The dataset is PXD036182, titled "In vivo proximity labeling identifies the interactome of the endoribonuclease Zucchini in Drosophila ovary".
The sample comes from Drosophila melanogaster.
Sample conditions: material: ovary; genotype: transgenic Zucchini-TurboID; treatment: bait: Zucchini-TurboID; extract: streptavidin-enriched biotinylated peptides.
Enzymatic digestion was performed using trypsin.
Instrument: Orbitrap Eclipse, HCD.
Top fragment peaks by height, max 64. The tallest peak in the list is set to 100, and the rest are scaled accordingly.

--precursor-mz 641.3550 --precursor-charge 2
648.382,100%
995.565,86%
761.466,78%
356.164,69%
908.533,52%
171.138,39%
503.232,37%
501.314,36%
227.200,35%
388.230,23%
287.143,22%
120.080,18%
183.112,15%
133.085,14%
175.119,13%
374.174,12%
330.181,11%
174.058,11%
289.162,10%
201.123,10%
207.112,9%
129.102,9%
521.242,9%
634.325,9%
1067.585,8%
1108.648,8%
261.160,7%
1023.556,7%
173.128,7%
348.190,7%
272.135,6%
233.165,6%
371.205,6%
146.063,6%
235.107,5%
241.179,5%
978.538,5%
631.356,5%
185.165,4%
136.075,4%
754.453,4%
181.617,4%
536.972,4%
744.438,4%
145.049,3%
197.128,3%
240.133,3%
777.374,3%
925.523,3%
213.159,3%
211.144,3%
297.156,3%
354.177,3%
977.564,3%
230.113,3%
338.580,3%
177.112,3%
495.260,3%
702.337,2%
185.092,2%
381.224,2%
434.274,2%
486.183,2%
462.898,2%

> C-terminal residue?
Arginine [R].

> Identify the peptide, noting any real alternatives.
[+42.0106]-MISFLFIVNR (secure, 99%)

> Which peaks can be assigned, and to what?
648.382	y5
995.565	y8
761.466	y6
356.164	b3-H2O
908.533	y7
503.232	b4-H2O
501.314	y4
388.230	y3
287.143	b2
120.080	immonium F
183.112	internal IS-H2O
175.119	y1
374.174	b3
330.181	internal ISF-H2O
174.058	b1
289.162	y2
201.123	internal IS
207.112	internal SF-CO
521.242	b4
634.325	b5
1108.648	y9
261.160	internal FL
173.128	internal IS-CO
348.190	internal ISF
272.135	y2-NH3
233.165	internal FL-CO
371.205	y3-NH3
146.063	a1
235.107	internal SF
978.538	y8-NH3
631.356	y5-NH3
185.165	internal IV-CO
744.438	y6-NH3
213.159	internal IV
977.564	y8-H2O
495.260	internal SFLF